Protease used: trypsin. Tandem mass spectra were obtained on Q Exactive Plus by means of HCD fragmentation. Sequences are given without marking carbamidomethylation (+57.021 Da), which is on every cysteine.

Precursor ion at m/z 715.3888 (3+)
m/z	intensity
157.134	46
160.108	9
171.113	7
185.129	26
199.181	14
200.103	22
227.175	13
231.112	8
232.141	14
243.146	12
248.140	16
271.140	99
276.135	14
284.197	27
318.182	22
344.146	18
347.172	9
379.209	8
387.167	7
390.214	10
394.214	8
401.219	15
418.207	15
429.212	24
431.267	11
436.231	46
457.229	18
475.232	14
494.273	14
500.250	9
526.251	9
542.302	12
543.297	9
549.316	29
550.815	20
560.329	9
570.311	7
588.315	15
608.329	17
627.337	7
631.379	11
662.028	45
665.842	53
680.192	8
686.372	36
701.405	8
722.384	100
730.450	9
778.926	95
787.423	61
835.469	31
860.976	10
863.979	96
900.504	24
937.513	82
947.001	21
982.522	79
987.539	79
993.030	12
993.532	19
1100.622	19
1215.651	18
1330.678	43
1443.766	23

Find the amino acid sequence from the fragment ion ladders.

The precursor is at m/z 715.3888, its charge is 3+, and its neutral mass is 2143.145 Da.

For the y series, read from the C-terminus and start from water plus a proton (19.018):
y2 232.141: +213.123 = possibly G + R, or N + V
y3 379.209: +147.068 = F
y4 436.231: +57.022 = G
y5 549.316: +113.085 = L/I
y6 686.372: +137.056 = H
y7 787.423: +101.051 = T
y8 900.504: +113.081 = L/I
y9 987.539: +87.035 = S
y10 1100.622: +113.083 = L/I
y11 1215.651: +115.029 = D
y12 1330.678: +115.027 = D
y13 1443.766: +113.088 = L/I
From the final y ion to the full peptide (MH+): 700.39 = a gap that this step does not resolve

b series, N-terminal end first, starting from the mass of a proton (1.007):
b(n) 271.140: +270.133 = possibly N + R
b(n) 418.207: +147.067 = F
b(n) 475.232: +57.025 = G
b(n) 588.315: +113.083 = L/I
b(n) 701.405: +113.090 = L/I

These singly charged ions give only part of the sequence: <gap 270.133>FGLLLDDLSLTHLGF<gap 213.123>. I and L are not distinguished.

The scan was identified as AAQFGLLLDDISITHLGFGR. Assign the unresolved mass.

270.133 Da is AAQ, whose residues add up to 270.133.
213.123 Da is GR, whose residues add up to 213.123.
The peptide's calculated mass is 2143.143 Da.

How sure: 99%
Annotation:
- internal GL, 171.113
- internal LL-CO, 199.181
- internal AQ, 200.103
- internal LL, 227.175
- y2+, 232.141
- a3+, 243.146
- internal QF-CO, 248.140
- b3+, 271.140
- internal QF, 276.135
- internal GLL, 284.197
- internal FGL, 318.182
- internal LDD, 344.146
- internal AQF, 347.172
- y3+, 379.209
- a4+, 390.214
- y7++, 394.214
- b4+, 418.207
- internal FGLL, 431.267
- y4+, 436.231
- internal LLDD, 457.229
- b5+, 475.232
- y9++, 494.273
- y10-NH3++, 542.302
- y5+, 549.316
- y10++, 550.815
- b6+, 588.315
- y11++, 608.329
- y12++, 665.842
- y6+, 686.372
- b7+, 701.405
- y13++, 722.384
- y14++, 778.926
- y7+, 787.423
- y15++, 835.469
- y16++, 863.979
- y8+, 900.504
- y17++, 937.513
- y9+, 987.539
- y18-NH3++, 993.030
- y18-NH3++ M+1, 993.532
- y10+, 1100.622
- y11+, 1215.651
- y12+, 1330.678
- y13+, 1443.766